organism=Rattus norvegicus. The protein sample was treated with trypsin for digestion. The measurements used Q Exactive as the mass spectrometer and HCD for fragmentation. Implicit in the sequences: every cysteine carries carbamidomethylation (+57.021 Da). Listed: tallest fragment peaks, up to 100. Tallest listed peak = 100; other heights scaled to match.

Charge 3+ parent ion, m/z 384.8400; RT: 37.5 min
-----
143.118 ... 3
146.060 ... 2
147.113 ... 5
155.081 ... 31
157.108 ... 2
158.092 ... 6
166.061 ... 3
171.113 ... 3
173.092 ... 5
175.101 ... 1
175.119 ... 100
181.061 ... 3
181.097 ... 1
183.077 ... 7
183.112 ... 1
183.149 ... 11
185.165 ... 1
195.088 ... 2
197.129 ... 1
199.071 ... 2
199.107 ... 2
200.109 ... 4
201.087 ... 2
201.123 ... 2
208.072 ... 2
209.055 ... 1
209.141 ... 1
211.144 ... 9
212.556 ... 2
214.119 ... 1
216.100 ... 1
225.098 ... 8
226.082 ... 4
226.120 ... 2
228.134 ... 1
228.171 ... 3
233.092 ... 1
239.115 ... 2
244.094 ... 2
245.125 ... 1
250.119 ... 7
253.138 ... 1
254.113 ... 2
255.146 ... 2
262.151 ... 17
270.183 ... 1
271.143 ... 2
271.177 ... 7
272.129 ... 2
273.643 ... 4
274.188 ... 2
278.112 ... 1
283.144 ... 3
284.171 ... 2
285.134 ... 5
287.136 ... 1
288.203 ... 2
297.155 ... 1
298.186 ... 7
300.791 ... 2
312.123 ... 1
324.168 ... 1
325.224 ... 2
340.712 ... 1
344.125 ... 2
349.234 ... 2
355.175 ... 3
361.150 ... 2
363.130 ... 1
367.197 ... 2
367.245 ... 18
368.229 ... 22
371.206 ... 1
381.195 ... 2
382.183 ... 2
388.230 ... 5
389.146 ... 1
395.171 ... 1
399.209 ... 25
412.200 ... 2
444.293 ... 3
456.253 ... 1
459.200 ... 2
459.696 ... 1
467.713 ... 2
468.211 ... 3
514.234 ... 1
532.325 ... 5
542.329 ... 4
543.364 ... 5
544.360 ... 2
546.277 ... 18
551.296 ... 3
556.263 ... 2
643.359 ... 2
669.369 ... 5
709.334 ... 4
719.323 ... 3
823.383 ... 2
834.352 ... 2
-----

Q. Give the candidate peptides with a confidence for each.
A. EAENYFHSR, 0.99

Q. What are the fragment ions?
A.
157.108: y1-H2O
158.092: y1-NH3
173.092: a2
175.119: y1
183.077: b2-H2O
200.109: y3^2
201.087: b2
216.100: EN-CO internal
225.098: HS internal
226.082: EN-H2O internal
244.094: EN internal
245.125: y2-NH3
250.119: NY-CO internal
262.151: y2
273.643: y4^2
278.112: NY internal
285.134: FH internal
355.175: y5^2
381.195: y3-H2O
382.183: y3-NH3
399.209: y3
412.200: y6^2
467.713: y7-H2O^2
546.277: y4
823.383: y6